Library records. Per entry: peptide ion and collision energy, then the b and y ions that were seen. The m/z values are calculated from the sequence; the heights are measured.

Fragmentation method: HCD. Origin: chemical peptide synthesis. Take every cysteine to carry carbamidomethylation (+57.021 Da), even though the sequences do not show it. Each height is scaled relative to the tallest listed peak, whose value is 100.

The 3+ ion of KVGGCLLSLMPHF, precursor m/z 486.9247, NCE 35
pic 166.086 / 3 [y(1)]
pic 228.171 / 1 [b(2)]
pic 251.626 / 4 [b(5)^2]
pic 303.145 / 47 [y(2)]
pic 308.168 / 2 [b(6)^2]
pic 342.214 / 3 [b(4)]
pic 400.198 / 100 [y(3)]
pic 408.226 / 3 [b(8)^2]
pic 502.244 / 49 [b(5)]
pic 531.238 / 15 [y(4)]
pic 615.328 / 61 [b(6)]
pic 644.323 / 8 [y(5)]
pic 728.412 / 7 [b(7)]
pic 731.354 / 32 [y(6)]
pic 815.444 / 4 [b(8)]
pic 844.439 / 4 [y(7)]
pic 928.528 / 1 [b(9)]

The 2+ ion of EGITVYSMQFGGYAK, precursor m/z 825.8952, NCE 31
pic 147.113 / 5 [y(1)]
pic 187.071 / 21 [b(2)]
pic 218.150 / 7 [y(2)]
pic 300.155 / 9 [b(3)]
pic 381.213 / 6 [y(3)]
pic 401.203 / 10 [b(4)]
pic 438.235 / 10 [y(4)]
pic 451.215 / 1 [y(8)^2]
pic 495.256 / 26 [y(5)]
pic 500.271 / 3 [b(5)]
pic 642.325 / 27 [y(6)]
pic 770.383 / 12 [y(7)]
pic 901.424 / 19 [y(8)]
pic 988.456 / 52 [y(9)]
pic 1151.519 / 100 [y(10)]
pic 1250.587 / 24 [y(11)]
pic 1351.635 / 28 [y(12)]

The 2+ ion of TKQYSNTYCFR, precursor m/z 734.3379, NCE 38
pic 175.119 / 23 [y(1)]
pic 230.150 / 51 [b(2)]
pic 322.187 / 11 [y(2)]
pic 358.208 / 33 [b(3)]
pic 482.218 / 13 [y(3)]
pic 521.272 / 3 [b(4)]
pic 645.281 / 23 [y(4)]
pic 746.329 / 23 [y(5)]
pic 860.372 / 25 [y(6)]
pic 947.404 / 81 [y(7)]
pic 1110.467 / 100 [y(8)]
pic 1238.526 / 78 [y(9)]

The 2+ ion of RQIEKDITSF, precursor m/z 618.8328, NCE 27
pic 166.086 / 45 [y(1)]
pic 253.118 / 76 [y(2)]
pic 285.167 / 8 [b(2)]
pic 354.166 / 42 [y(3)]
pic 385.711 / 32 [b(6)^2]
pic 398.251 / 21 [b(3)]
pic 442.253 / 39 [b(7)^2]
pic 467.250 / 5 [y(4)]
pic 492.777 / 74 [b(8)^2]
pic 527.294 / 100 [b(4)]
pic 536.293 / 79 [b(9)^2]
pic 655.389 / 37 [b(5)]
pic 710.372 / 8 [y(6)]
pic 770.416 / 87 [b(6)]
pic 839.415 / 8 [y(7)]
pic 883.500 / 95 [b(7)]
pic 984.547 / 39 [b(8)]

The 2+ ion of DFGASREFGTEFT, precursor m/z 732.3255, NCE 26
pic 120.066 / 19 [y(1)]
pic 263.103 / 25 [b(2)]
pic 267.134 / 100 [y(2)]
pic 320.124 / 28 [b(3)]
pic 391.161 / 14 [b(4)]
pic 396.177 / 6 [y(3)]
pic 478.193 / 3 [b(5)]
pic 484.217 / 2 [b(9)^2]
pic 497.224 / 3 [y(4)]
pic 534.741 / 11 [b(10)^2]
pic 537.249 / 1 [y(9)^2]
pic 554.246 / 6 [y(5)]
pic 599.262 / 36 [b(11)^2]
pic 601.278 / 3 [y(11)^2]
pic 634.294 / 7 [b(6)]
pic 672.796 / 12 [b(12)^2]
pic 701.314 / 8 [y(6)]
pic 763.337 / 15 [b(7)]
pic 910.405 / 33 [b(8)]
pic 967.427 / 12 [b(9)]
pic 986.458 / 4 [y(8)]
pic 1068.474 / 25 [b(10)]
pic 1073.490 / 13 [y(9)]
pic 1144.527 / 4 [y(10)]
pic 1197.517 / 91 [b(11)]
pic 1201.548 / 14 [y(11)]
pic 1344.585 / 2 [b(12)]

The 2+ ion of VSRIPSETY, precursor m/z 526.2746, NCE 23
pic 182.081 / 70 [y(1)]
pic 187.108 / 4 [b(2)]
pic 283.129 / 67 [y(2)]
pic 320.692 / 1 [b(6)^2]
pic 343.209 / 6 [b(3)]
pic 385.214 / 11 [b(7)^2]
pic 412.171 / 2 [y(3)]
pic 435.738 / 83 [b(8)^2]
pic 456.293 / 36 [b(4)]
pic 553.346 / 5 [b(5)]
pic 596.256 / 27 [y(5)]
pic 640.378 / 11 [b(6)]
pic 709.340 / 3 [y(6)]
pic 769.420 / 100 [b(7)]
pic 865.441 / 6 [y(7)]
pic 870.468 / 88 [b(8)]
pic 952.473 / 11 [y(8)]

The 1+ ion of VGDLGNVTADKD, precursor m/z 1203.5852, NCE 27
pic 262.140 / 10 [y(2)]
pic 272.124 / 10 [b(3)]
pic 377.167 / 14 [y(3)]
pic 385.208 / 5 [b(4)]
pic 442.230 / 7 [b(5)]
pic 448.204 / 14 [y(4)]
pic 549.251 / 100 [y(5)]
pic 556.273 / 43 [b(6)]
pic 648.320 / 36 [y(6)]
pic 655.341 / 66 [b(7)]
pic 756.389 / 33 [b(8)]
pic 762.363 / 24 [y(7)]
pic 819.384 / 42 [y(8)]
pic 827.426 / 30 [b(9)]
pic 932.468 / 92 [y(9)]
pic 942.453 / 65 [b(10)]
pic 1047.495 / 20 [y(10)]
pic 1070.548 / 41 [b(11)]
pic 1104.517 / 16 [y(11)]

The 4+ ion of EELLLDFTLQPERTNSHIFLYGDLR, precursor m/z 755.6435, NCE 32
pic 175.119 / 18 [y(1)]
pic 259.092 / 56 [b(2)]
pic 288.203 / 100 [y(2)]
pic 372.177 / 26 [b(3)]
pic 460.251 / 7 [y(4)]
pic 485.261 / 8 [b(4)]
pic 567.309 / 4 [y(9)^2]
pic 598.345 / 1 [b(5)]
pic 606.648 / 2 [y(15)^3]
pic 610.825 / 1 [y(10)^2]
pic 623.315 / 15 [y(5)]
pic 687.029 / 2 [y(17)^3]
pic 713.372 / 3 [b(6)]
pic 718.370 / 4 [y(12)^2]
pic 720.711 / 4 [y(18)^3]
pic 736.399 / 17 [y(6)]
pic 769.734 / 9 [y(19)^3]
pic 796.421 / 4 [y(13)^2]
pic 808.077 / 20 [y(20)^3]
pic 843.441 / 2 [b(14)^2]
pic 845.771 / 18 [y(21)^3]
pic 860.942 / 1 [y(14)^2]
pic 883.467 / 48 [y(7)]
pic 900.462 / 7 [b(15)^2]
pic 909.468 / 50 [y(15)^2]
pic 973.498 / 19 [y(16)^2]
pic 996.551 / 14 [y(8)]
pic 1030.040 / 12 [y(17)^2]
pic 1080.563 / 15 [y(18)^2]
pic 1133.610 / 2 [y(9)]
pic 1154.098 / 6 [y(19)^2]
pic 1202.630 / 2 [b(10)]
pic 1211.611 / 7 [y(20)^2]
pic 1268.153 / 3 [y(21)^2]

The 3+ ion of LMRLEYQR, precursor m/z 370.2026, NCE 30
pic 175.119 / 10 [y(1)]
pic 303.178 / 5 [y(2)]
pic 401.233 / 3 [b(3)]
pic 432.738 / 16 [y(6)^2]
pic 466.241 / 11 [y(3)]
pic 498.258 / 100 [y(7)^2]
pic 595.283 / 5 [y(4)]
pic 643.360 / 2 [b(5)]
pic 708.367 / 9 [y(5)]

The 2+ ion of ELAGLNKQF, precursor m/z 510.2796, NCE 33
pic 166.086 / 100 [y(1)]
pic 294.145 / 19 [y(2)]
pic 325.187 / 15 [y(5)^2]
pic 422.240 / 44 [y(3)]
pic 536.283 / 47 [y(4)]
pic 649.367 / 17 [y(5)]
pic 706.388 / 60 [y(6)]
pic 726.414 / 16 [b(7)]
pic 777.425 / 90 [y(7)]
pic 854.473 / 14 [b(8)]

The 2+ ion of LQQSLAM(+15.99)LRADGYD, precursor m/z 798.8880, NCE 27
pic 134.045 / 2 [y(1)]
pic 242.150 / 100 [b(2)]
pic 297.108 / 10 [y(2)]
pic 354.130 / 5 [y(3)]
pic 370.208 / 31 [b(3)]
pic 457.241 / 13 [b(4)]
pic 469.157 / 4 [y(4)]
pic 540.194 / 5 [y(5)]
pic 570.325 / 8 [b(5)]
pic 570.771 / 1 [y(10)^2]
pic 614.287 / 2 [y(11)^2]
pic 622.327 / 6 [b(11)^2]
pic 641.362 / 4 [b(6)]
pic 650.838 / 5 [b(12)^2]
pic 678.317 / 26 [y(12)^2]
pic 696.295 / 27 [y(6)]
pic 732.369 / 10 [b(13)^2]
pic 742.346 / 10 [y(13)^2]
pic 788.397 / 4 [b(7)]
pic 809.379 / 24 [y(7)]
pic 901.481 / 3 [b(8)]
pic 956.414 / 30 [y(8)]
pic 1027.451 / 73 [y(9)]
pic 1057.582 / 7 [b(9)]
pic 1128.619 / 3 [b(10)]
pic 1140.535 / 26 [y(10)]
pic 1227.567 / 57 [y(11)]
pic 1243.646 / 5 [b(11)]
pic 1300.668 / 5 [b(12)]
pic 1355.626 / 61 [y(12)]
pic 1483.685 / 1 [y(13)]